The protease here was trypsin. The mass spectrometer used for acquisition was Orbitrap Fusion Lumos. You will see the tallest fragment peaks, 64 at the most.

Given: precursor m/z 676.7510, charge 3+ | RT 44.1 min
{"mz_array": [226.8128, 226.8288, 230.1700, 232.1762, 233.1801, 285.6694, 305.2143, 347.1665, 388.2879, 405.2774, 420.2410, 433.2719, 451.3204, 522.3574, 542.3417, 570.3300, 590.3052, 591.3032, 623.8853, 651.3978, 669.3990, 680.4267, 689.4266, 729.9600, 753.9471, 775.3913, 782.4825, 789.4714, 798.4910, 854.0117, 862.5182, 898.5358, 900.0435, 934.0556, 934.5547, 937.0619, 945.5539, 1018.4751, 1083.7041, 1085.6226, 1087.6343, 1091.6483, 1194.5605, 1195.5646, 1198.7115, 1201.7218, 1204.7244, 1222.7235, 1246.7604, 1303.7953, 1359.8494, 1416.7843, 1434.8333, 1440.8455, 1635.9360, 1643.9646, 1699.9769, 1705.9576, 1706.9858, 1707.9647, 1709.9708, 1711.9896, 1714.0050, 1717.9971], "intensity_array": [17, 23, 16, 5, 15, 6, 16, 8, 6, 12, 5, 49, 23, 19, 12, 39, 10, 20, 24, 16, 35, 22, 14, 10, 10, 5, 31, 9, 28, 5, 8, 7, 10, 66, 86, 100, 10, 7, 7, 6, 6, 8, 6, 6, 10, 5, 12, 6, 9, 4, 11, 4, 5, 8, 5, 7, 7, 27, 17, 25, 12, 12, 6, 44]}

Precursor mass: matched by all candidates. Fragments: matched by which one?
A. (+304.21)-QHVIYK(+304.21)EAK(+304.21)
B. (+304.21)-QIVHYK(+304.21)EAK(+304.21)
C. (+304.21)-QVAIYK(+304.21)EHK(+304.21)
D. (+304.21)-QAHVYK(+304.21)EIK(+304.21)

A: (+304.21)-QHVIYK(+304.21)EAK(+304.21). Matching b and y ions: 19 for A, 13 for B, 5 for C and 4 for D.

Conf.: 0.99
Matched peaks: b1 (433.2719), b2 (570.3300), b3 (669.3990), b4 (782.4825), y8^2 (798.4910), y5^2 (623.8853), y1 (451.3204), y6^2 (680.4267), y2 (522.3574), y3 (651.3978), intact tag (305.2143), b6^2 (689.4266), a2 (542.3417), a1 (405.2774), y6 (1359.8494), b5 (945.5539), y7^2 (729.9600), b7^2 (753.9471), b8^2 (789.4714), y5 (1246.7604), y4 (1083.7041), b2^2 (285.6694)